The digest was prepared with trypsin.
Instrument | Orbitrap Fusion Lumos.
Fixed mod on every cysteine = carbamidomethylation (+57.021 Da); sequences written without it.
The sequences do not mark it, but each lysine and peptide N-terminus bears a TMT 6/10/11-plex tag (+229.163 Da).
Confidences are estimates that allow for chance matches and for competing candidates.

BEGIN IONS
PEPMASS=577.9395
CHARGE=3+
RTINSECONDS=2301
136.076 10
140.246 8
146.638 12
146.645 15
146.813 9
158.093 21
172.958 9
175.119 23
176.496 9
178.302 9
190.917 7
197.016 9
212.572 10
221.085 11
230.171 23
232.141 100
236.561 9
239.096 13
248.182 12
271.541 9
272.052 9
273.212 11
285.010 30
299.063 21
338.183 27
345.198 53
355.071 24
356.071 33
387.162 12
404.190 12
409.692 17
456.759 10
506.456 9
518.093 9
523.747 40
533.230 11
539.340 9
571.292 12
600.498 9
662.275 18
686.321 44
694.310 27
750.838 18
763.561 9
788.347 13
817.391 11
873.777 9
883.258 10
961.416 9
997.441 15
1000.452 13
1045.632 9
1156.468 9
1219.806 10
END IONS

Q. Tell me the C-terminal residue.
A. Arginine [R].

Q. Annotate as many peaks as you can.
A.
y1 +R: 175.12
y2 +G: 232.14
y4 +GN[Deamidated]: 404.19
y5 +E: 533.23
y6 +E: 662.28
y7^2 +R: 409.69
y9^2 +LD: 523.75
y12^2 +PED: 694.31
b1 +D: 345.20
b3 +PE: 571.29
b4 +D: 686.32
b11^2: 750.84
y1-NH3: 158.09
y4-NH3: 387.16
tag ion: 230.17

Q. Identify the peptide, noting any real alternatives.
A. DPEDLDREEGN[Deamidated]GR
Certainty: almost certain

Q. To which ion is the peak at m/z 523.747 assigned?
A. m/z 523.747 is due to y9^2, that is, the last 9 residues (LDREEGNGR), charge 2+.

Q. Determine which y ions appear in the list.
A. y1, y2, y4, y5, y6, y7, y9 and y12.

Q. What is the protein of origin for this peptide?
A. Nexilin (Nexn, Q7TPW1), residues 123 to 135.